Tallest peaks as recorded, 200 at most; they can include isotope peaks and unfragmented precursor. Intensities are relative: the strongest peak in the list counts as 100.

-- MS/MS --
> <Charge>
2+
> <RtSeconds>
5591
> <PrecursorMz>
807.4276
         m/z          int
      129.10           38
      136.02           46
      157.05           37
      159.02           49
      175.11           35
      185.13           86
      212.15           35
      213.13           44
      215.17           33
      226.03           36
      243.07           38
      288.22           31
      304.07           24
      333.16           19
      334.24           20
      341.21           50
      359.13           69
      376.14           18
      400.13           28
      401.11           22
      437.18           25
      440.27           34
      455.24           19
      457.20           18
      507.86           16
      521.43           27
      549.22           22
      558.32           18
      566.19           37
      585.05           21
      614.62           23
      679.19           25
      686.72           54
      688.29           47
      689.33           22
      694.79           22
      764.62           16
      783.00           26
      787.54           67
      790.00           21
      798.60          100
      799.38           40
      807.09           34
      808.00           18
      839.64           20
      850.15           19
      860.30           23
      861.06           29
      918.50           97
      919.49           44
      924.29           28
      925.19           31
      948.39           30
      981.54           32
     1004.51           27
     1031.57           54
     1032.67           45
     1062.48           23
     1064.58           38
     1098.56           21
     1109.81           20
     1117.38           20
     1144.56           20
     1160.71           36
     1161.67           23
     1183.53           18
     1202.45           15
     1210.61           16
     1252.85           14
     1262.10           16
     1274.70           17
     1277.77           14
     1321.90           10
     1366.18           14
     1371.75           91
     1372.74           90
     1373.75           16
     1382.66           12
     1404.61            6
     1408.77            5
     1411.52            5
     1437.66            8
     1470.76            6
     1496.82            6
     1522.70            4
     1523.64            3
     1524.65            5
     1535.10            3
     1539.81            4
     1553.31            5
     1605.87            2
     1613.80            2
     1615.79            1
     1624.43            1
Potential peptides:
1. QNPNELMVTWILR (prob. 99%)
Modified residues: none
Chemical formula: C72H116N20O20S
Explained intensity: 41%
Bond coverage: 9 of 12
From protein: RIKEN cDNA 2410002F23 gene (2410002F23Rik, Q3TE80)
Protein positions: 32-44
Taxon: Mus musculus
Measured neutral mass: 1612.841 Da
Stretches of unproven order: Q1-N2, T9-I11
Ions assigned:
y1-18 157.05
W immonium 159.02
y1 175.11
a2 215.17
b2-17 226.03
b2 243.07
y2 288.22
b4-17 437.18
b5-17 566.19
y5 688.29
y5 13C 689.33
y6 787.54
parent-18^2+ 798.60
y7 918.50
y7 13C 919.49
y8 1031.57
y8 13C 1032.67
y9 1160.71
y9 13C 1161.67
y10 1274.70
y11 1371.75
y11 13C 1372.74

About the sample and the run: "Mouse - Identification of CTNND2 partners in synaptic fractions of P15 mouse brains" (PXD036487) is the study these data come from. The biological material was derived from Mus musculus. Sample conditions: strain: Swiss; material: brain synaptic membrane fraction; time: postnatal day 15. The digesting enzyme was trypsin. The fragmentation method was HCD, and the measurements were made on Orbitrap Fusion. Low-resolution MS/MS; allow 0.5 m/z on fragment masses.